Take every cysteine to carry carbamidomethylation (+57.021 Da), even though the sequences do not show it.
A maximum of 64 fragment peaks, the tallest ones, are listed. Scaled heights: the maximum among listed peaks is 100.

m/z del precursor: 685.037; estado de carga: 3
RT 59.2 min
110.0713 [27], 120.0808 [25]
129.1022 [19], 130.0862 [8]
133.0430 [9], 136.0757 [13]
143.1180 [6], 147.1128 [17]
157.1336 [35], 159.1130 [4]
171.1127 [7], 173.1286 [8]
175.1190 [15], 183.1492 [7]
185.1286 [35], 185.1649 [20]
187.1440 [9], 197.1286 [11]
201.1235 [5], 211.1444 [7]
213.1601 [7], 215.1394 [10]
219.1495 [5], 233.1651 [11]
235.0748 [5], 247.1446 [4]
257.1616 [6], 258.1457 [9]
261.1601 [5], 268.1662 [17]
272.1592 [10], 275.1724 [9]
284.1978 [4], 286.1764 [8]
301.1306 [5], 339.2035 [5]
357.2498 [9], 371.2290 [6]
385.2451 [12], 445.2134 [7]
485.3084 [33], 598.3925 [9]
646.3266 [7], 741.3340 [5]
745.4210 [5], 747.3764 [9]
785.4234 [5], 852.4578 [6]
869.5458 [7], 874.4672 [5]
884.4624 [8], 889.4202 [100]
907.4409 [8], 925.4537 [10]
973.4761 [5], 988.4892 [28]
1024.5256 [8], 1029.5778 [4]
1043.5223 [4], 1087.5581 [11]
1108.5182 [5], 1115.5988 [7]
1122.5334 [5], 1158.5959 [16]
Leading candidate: AIVMTHASNVCGTLLPIQK
Certainty: 0.99
Modified residues: only the fixed ones
Molecular formula: C89H153N25O26S2
Calculated mass: 2052.0860 Da
Bonds covered: 9 of 18
Order taken from the database: A1-I2, M4-N9, G12-L14, P16-I17
Peaks accounted for: {"y1": 147.1128, "y2": 275.1724, "y4": 485.3084, "y5": 598.3925, "y8": 869.5458, "y9": 1029.5778, "b2": 185.1286, "b3": 284.1978, "b9": 925.4537, "b10": 1024.5256, "y1-18": 129.1022, "y1-17": 130.0862, "y2-18": 257.1616, "y2-17": 258.1457, "y3-17": 371.2290, "b9-18": 907.4409, "a2": 157.1336, "internal GTL": 272.1592, "internal PIQ": 339.2035, "internal GTLL": 385.2451, "Imm-H": 110.0713, "Imm-C(cam)": 133.0430}

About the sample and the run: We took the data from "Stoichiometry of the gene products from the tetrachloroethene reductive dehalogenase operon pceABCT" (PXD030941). Species sampled: Dehalobacter restrictus. The protease here was trypsin. The instrument in this experiment was Orbitrap Exploris 480; ions were fragmented by HCD.